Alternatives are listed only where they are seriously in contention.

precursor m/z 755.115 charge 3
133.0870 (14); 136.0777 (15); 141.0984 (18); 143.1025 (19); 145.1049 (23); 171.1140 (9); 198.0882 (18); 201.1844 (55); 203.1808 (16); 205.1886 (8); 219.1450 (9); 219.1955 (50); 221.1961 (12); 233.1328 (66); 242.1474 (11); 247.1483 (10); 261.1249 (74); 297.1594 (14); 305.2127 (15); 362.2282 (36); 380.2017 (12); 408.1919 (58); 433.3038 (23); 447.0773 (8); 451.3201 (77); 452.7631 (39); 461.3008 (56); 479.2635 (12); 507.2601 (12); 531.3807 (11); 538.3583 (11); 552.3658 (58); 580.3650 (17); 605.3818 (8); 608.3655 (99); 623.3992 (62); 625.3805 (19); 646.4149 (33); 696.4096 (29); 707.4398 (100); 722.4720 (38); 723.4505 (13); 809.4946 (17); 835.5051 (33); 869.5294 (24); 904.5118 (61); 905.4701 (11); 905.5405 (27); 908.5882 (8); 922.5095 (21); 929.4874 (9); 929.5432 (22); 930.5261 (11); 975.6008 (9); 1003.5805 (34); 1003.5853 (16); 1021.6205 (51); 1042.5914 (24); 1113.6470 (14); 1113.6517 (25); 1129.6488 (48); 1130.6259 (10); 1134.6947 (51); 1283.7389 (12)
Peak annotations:
m/z 451.3201: y1
m/z 552.3658: y2
m/z 623.3992: y3
m/z 722.4720: y4
m/z 869.5294: y5
m/z 1129.6488: y7
m/z 362.2282: b1
m/z 461.3008: b2
m/z 608.3655: b3
m/z 707.4398: b4
m/z 835.5051: b5
m/z 1134.6947: b8
m/z 605.3818: y3-H2O
m/z 904.5118: b6-H2O
m/z 1003.5853: b7-H2O
m/z 433.3038: a2
m/z 580.3650: a3
m/z 171.1140: internal VA
m/z 261.1249: internal PY
m/z 408.1919: internal PYF
m/z 507.2601: internal PYFV
m/z 136.0777: imm(Y)
m/z 305.2127: tag ion
What it could be: {"[iTRAQ8plex]-GVFVQSVLPYFVATK[iTRAQ8plex]": 0.99}
Modifications: an iTRAQ 8-plex tag on the N-terminus and an iTRAQ 8-plex tag on K15 | Theoretical neutral mass: 2262.3237 Da | Share of listed intensity explained: 54% | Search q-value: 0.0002 | Source protein: Very-long-chain 3-oxoacyl-CoA reductase (HSD17B12, Q53GQ0) | Protein's organism: Homo sapiens

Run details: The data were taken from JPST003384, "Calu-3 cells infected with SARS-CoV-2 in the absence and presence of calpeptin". The biological material was derived from Homo sapiens. Conditions of this sample: strain: Calu-3; material: cells. Cleaved with trypsin. Source instrument: TripleTOF 5600.